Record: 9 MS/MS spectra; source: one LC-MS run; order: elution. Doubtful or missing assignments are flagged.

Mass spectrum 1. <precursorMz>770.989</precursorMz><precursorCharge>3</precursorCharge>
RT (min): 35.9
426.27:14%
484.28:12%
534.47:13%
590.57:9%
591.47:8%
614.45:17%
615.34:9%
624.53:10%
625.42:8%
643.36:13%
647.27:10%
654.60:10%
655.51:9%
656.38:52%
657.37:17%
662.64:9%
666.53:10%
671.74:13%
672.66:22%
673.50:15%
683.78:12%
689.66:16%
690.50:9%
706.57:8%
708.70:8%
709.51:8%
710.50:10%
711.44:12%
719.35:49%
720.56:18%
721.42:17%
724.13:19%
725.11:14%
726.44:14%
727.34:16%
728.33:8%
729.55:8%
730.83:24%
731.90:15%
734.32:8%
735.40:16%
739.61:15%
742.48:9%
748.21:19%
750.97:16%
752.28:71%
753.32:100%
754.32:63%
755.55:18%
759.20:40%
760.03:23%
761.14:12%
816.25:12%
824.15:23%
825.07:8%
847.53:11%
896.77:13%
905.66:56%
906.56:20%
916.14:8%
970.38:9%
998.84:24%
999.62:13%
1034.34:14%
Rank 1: EDAGEYE[Methyl]C[Carbamidomethyl]HASNSQGQASASAK
Posterior probability: 0.75
Measured neutral mass: 2309.945 Da
Labelled peaks: 534.47 y(6), 719.35 y(8), 847.53 y(9), 672.66 y(14)^2, 752.28 y(15)^2, 824.15 y(16)^2, 905.66 y(17)^2, 647.27 b(6)-18 or y(18)^3

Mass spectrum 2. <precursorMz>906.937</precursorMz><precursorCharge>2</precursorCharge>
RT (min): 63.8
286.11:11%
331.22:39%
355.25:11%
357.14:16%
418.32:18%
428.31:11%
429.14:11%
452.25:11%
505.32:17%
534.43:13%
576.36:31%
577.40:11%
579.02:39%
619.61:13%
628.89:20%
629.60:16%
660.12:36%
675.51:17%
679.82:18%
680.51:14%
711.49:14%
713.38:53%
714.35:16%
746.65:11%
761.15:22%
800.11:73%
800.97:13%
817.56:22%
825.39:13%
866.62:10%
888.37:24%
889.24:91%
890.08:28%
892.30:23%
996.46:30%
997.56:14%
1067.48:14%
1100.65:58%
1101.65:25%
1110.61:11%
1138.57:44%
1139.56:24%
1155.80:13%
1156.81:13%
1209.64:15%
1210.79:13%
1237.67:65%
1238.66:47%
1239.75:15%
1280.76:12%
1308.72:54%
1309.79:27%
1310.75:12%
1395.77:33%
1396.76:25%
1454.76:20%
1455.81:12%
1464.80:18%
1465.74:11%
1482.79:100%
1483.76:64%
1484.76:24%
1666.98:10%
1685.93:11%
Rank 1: [Formyl]-GEAAAERPGEAAVASSPSK
Posterior probability: 0.85
Modified residues: formylation on the N-terminus
Monoisotopic mass: 1811.8650 Da
Protein match: Myristoylated alanine-rich C-kinase substrate (MARCKS, P29966)
Residues: 12-30
Measured neutral mass: 1811.859 Da
Order not shown by the fragments: G1-E2, P8-E10, P17-S18
Labelled peaks: 331.22 y(3), 418.32 y(4), 505.32 y(5), 576.36 y(6), 675.51 y(7), 817.56 y(9), 1100.65 y(12), 628.89 y(13)^2, 800.11 y(17)^2, 286.11 b(3), 357.14 b(4), 428.31 b(5), 713.38 b(7), 996.46 b(10), 1067.48 b(11), 534.43 b(11)^2, 1138.57 b(12), 1237.67 b(13), 619.61 b(13)^2, 1308.72 b(14), 1395.77 b(15), 1482.79 b(16), 1666.98 b(18), 1464.80 b(16)-18, 1110.61 a(12), 1209.64 a(13), 1454.76 a(16), 577.40 y(6) 13C, 714.35 b(7) 13C, 997.56 b(10) 13C, 1101.65 y(12) 13C, 1139.56 b(12) 13C, 1238.66 b(13) 13C, 1309.79 b(14) 13C, 1396.76 b(15) 13C, 1483.76 b(16) 13C

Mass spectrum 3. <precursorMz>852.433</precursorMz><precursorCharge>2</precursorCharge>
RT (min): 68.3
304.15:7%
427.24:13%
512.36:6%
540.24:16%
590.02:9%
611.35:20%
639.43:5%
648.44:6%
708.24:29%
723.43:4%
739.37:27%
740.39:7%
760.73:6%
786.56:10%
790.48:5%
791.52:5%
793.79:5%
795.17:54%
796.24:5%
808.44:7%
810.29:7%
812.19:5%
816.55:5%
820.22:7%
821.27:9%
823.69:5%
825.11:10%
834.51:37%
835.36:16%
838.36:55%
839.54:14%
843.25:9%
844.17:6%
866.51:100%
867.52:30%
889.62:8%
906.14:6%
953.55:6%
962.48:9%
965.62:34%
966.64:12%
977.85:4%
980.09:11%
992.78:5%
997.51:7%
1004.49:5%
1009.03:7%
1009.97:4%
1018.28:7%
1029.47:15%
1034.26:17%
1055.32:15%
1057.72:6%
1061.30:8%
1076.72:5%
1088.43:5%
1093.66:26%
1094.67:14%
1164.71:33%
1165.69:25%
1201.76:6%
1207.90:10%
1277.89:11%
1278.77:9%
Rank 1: no reliable match
Measured neutral mass: 1702.851 Da

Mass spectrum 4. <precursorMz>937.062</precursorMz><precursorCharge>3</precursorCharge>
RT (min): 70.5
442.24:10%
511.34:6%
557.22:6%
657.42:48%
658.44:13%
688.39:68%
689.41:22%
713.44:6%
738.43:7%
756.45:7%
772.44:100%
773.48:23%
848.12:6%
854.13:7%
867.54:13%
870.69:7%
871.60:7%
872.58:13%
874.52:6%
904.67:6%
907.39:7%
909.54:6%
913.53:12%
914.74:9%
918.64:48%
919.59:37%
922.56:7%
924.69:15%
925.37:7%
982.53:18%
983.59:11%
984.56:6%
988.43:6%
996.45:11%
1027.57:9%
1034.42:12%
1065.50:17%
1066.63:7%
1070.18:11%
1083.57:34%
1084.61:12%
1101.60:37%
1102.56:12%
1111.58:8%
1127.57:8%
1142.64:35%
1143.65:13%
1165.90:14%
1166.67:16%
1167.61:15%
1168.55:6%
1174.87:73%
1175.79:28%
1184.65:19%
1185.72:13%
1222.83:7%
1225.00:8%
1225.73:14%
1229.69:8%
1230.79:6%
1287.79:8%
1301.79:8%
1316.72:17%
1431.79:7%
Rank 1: ETQTPLATHQSEEDEEDEEM[Oxidation]VESK isolated at M+2
Posterior probability: 0.90
Modified residues: oxidation on M20
Monoisotopic mass: 2806.1611 Da
Protein match: Cytoplasmic dynein 1 intermediate chain 1 (DYNC1I1, O14576)
Residues: 169-192
Measured neutral mass: 2808.164 Da (M+2 peak)
Order not shown by the fragments: E1-Q3, L6-E15, E19-E22, S23-K24
Labelled peaks: 738.43 y(6), 867.54 y(7), 982.53 y(8), 1111.58 y(9), 1174.87 y(20)^2, 1225.00 y(21)^2, 557.22 b(5), 913.53 b(16)^2, 1287.79 b(22)^2, 442.24 b(4)-18

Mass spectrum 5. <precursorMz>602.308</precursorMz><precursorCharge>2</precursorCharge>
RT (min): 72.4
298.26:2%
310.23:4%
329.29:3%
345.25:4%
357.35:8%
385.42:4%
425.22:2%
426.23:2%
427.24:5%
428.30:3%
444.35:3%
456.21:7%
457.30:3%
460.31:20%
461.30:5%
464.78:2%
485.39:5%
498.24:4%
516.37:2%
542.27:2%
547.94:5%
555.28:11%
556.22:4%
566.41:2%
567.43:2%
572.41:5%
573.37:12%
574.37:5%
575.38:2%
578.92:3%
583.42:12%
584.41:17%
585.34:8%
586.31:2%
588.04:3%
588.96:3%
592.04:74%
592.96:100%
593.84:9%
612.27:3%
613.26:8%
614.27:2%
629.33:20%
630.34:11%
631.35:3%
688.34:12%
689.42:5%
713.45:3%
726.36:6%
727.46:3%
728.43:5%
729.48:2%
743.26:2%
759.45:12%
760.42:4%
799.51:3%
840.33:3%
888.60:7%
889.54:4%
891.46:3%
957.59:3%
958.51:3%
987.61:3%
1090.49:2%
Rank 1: ADKSAVGFDYK isolated at M+3
Posterior probability: 0.70
Alternatives: GTSGNRGLQGEK (0.10)
The fragments do not clearly separate these candidates.
Measured neutral mass: 1202.601 Da (M+3 peak)
Labelled peaks, taking the likeliest candidate: 310.23 y(2), 425.22 y(3), 728.43 y(6), 799.51 y(7), 891.46 b(9), 298.26 b(3)-17, 456.21 b(5)-17, 759.45 b(8)-17, 555.28 b(6)-17 or y(4)-17, 629.33 y(5) or b(7), 592.04 parent-18^2, 457.30 b(5)-17 13C, 729.48 y(6) 13C, 760.42 b(8)-17 13C

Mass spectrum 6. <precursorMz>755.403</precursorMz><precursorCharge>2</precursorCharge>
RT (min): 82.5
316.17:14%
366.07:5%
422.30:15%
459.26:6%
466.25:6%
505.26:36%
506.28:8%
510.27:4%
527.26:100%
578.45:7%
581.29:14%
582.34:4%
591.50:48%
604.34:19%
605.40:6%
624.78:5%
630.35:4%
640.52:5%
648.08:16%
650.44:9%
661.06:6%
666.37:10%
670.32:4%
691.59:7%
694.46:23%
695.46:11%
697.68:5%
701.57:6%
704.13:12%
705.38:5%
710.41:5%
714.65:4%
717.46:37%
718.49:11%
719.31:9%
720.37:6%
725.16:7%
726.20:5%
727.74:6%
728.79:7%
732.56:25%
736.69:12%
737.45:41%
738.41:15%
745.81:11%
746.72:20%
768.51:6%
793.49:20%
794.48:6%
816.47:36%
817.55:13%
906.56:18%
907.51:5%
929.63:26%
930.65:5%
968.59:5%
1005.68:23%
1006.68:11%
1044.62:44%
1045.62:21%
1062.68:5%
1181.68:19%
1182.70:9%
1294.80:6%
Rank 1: SQIHDIVLVGGS[Formyl]TR
Posterior probability: 0.65
Alternatives: SQIHDIVLVGGST[Formyl]R (0.20)
The fragments leave the site open.
Protein match: Heat shock cognate 71 kDa protein (HSPA8, P11142)
Residues: 329-342
Measured neutral mass: 1508.791 Da
Labelled peaks, taking the likeliest candidate: 505.26 y(5), 604.34 y(6), 717.46 y(7), 816.47 y(8), 929.63 y(9), 1044.62 y(10), 1181.68 y(11), 591.50 y(11)^2, 1294.80 y(12), 648.08 y(12)^2, 466.25 b(4), 581.29 b(5), 694.46 b(6), 793.49 b(7), 906.56 b(8), 1005.68 b(9), 1062.68 b(10), 666.37 a(6), 746.72 parent-18^2, 506.28 y(5) 13C, 582.34 b(5) 13C, 605.40 y(6) 13C, 695.46 b(6) 13C, 718.49 y(7) 13C, 794.48 b(7) 13C, 817.55 y(8) 13C, 907.51 b(8) 13C, 930.65 y(9) 13C, 1006.68 b(9) 13C, 1182.70 y(11) 13C

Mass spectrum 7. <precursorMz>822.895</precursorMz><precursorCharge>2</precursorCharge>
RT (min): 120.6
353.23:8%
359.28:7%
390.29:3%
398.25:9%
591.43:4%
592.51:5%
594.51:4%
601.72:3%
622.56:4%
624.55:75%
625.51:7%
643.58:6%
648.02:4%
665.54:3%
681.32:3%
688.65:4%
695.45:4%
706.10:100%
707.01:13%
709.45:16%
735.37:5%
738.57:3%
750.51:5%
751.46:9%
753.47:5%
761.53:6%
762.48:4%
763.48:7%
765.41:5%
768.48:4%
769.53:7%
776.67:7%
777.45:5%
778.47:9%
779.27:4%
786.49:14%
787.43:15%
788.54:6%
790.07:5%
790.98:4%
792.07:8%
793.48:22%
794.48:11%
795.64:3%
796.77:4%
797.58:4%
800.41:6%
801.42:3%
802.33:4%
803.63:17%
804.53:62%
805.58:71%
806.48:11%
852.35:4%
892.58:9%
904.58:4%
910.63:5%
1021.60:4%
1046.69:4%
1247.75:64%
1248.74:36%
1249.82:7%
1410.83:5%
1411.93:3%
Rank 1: SFYPEEVS[Formyl]SMVLTK
Posterior probability: 0.60
Alternatives: SFYPEEVSS[Formyl]MVLTK (0.25)
The fragments leave the site open.
Protein match: Heat shock cognate 71 kDa protein (HSPA8, P11142)
Residues: 113-126
Measured neutral mass: 1643.775 Da
Labelled peaks, taking the likeliest candidate: 591.43 y(5), 793.48 y(7), 892.58 y(8), 1021.60 y(9), 1247.75 y(11), 624.55 y(11)^2, 1410.83 y(12), 706.10 y(12)^2, 398.25 b(3), 753.47 b(6), 852.35 b(7), 735.37 b(6)-18, 794.48 y(7) 13C, 1248.74 y(11) 13C, 1411.93 y(12) 13C

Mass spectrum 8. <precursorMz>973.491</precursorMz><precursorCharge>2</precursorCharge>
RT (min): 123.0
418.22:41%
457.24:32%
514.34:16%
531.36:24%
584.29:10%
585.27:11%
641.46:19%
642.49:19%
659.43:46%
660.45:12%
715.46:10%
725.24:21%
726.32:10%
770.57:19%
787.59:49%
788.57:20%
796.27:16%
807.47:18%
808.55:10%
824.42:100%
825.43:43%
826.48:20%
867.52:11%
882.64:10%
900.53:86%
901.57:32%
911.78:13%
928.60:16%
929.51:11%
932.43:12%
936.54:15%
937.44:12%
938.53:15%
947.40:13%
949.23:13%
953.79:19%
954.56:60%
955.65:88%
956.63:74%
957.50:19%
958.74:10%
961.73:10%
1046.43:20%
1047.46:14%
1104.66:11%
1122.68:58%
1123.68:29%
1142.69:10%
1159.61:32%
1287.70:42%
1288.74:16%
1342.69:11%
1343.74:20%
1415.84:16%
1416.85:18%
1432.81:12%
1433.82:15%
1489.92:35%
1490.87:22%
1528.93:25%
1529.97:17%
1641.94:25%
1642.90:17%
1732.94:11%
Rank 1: GRDQGPNVC[Trioxidation]ALQQILGTK
Posterior probability: 0.90
Modified residues: trioxidation on C9
Monoisotopic mass: 1944.9687 Da
Protein match: Periostin (POSTN, Q15063)
Residues: 36-53
Measured neutral mass: 1944.967 Da
Order not shown by the fragments: G1-R2, D3-Q4, P6-N7, C9-A10, G16-K18
Labelled peaks: 418.22 y(4), 531.36 y(5), 659.43 y(6), 787.59 y(7), 900.53 y(8), 1122.68 y(10), 1432.81 y(13), 1489.92 y(14), 1732.94 y(16), 457.24 b(4), 514.34 b(5), 725.24 b(7), 824.42 b(8), 1046.43 b(10), 1159.61 b(11), 1287.70 b(12), 1528.93 b(14), 1641.94 b(15), 641.46 y(6)-18, 642.49 y(6)-17, 882.64 y(8)-18, 1104.66 y(10)-18, 807.47 b(8)-17, 1415.84 b(13) or y(13)-17, 660.45 y(6) 13C, 726.32 b(7) 13C, 788.57 y(7) 13C, 808.55 b(8)-17 13C, 825.43 b(8) 13C, 901.57 y(8) 13C, 1047.46 b(10) 13C, 1123.68 y(10) 13C, 1288.74 b(12) 13C, 1490.87 y(14) 13C, 1529.97 b(14) 13C, 1642.90 b(15) 13C

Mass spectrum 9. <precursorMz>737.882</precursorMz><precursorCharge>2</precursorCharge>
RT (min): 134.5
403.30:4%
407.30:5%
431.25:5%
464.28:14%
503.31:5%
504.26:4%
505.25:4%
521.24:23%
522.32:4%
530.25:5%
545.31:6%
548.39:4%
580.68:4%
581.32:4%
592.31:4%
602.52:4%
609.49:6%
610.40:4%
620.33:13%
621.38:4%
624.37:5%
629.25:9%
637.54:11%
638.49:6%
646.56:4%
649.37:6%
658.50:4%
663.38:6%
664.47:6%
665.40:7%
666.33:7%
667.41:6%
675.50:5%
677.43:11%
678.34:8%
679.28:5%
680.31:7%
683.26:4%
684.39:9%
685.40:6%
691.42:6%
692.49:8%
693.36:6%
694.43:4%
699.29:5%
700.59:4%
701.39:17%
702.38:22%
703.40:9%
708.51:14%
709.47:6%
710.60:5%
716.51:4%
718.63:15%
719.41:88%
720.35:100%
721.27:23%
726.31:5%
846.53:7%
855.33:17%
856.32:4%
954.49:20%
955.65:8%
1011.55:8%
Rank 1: [Formyl]-SDIGEVILVGGMTR
Posterior probability: 0.85
Modified residues: formylation on the N-terminus
Monoisotopic mass: 1473.7497 Da
Protein match: Stress-70 protein, mitochondrial (HSPA9, P38646)
Residues: 378-391
Measured neutral mass: 1473.749 Da
Order not shown by the fragments: S1-E5, M12-R14
Labelled peaks: 407.30 y(3), 464.28 y(4), 521.24 y(5), 620.33 y(6), 846.53 y(8), 530.25 b(5), 629.25 b(6), 855.33 b(8), 954.49 b(9), 1011.55 b(10), 503.31 y(5)-18, 522.32 y(5) 13C, 621.38 y(6) 13C, 856.32 b(8) 13C, 955.65 b(9) 13C

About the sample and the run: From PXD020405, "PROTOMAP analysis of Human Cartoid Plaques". Species: Homo sapiens. 100 µg protein extract separated on 10% SDS-PAGE; each lane cut into 22 bands, in-gel trypsin digestion; label-free LC-MS/MS on LTQ or LTQ Orbitrap Velos. Experimental condition: material: carotid atherosclerotic plaque tissue; clinical group: carotid atherosclerosis; method: SDS-PAGE in-gel tryptic digest, label-free LC-MS/MS; fraction: gel band 7. Cleavage enzyme: trypsin. These are CID spectra. Fragment tolerance: 0.5 m/z.